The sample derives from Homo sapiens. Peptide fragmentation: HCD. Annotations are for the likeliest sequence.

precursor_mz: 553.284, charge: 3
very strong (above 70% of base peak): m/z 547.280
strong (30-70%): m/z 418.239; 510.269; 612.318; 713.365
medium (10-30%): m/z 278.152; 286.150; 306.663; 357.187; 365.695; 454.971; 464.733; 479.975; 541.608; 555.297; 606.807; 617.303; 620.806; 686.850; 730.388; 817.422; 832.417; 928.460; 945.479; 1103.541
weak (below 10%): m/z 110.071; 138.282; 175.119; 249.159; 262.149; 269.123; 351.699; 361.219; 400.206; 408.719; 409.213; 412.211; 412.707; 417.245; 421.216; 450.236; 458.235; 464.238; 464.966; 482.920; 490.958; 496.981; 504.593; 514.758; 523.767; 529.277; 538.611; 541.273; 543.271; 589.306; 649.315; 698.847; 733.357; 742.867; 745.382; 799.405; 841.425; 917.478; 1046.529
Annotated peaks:
ion	m/z
y1 +R	175.12
y2 +S	262.15
y3 +V	361.22
y4 +G	418.24
y5 +H	555.30
y5²⁺	278.15
y6 +G	612.32
y6²⁺	306.66
y7 +T	713.37
y7²⁺	357.19
y8 +Q	841.43
y8²⁺	421.22
y9 +S	928.46
y9²⁺	464.73
y13²⁺	686.85
y13³⁺	458.24
y14³⁺ +R	510.27
b2 +ER	286.15
b5 +PSF	617.30
b6 +L	730.39
b6²⁺	365.70
b7 +S	817.42
b7²⁺	409.21
b8 +Q	945.48
b9 +T	1046.53
b9²⁺	523.77
b10 +G	1103.54
b11²⁺ +H	620.81
b12²⁺ +G	649.32
b13²⁺ +V	698.85
y8-H2O²⁺	412.21
y8-NH3²⁺	412.71
b2-NH3	269.12
b7-H2O	799.41
b7-H2O²⁺	400.21
b8-H2O²⁺	464.24
b9-H2O²⁺	514.76
b10-H2O²⁺	543.27
b14-H2O²⁺	733.36
a5	589.31
a8	917.48
p-H2O³⁺	547.28
imm(H)	110.07
Likeliest peptide: ERPSFLSQTGHGVSR (confidence 0.98)
Modifications: none; Formula: C70H112N24O23; Protein: F-BAR domain only protein 1 (FCHO1, O14526); Residues: 599-613; Species: Homo sapiens; Observed mass: 1656.830 Da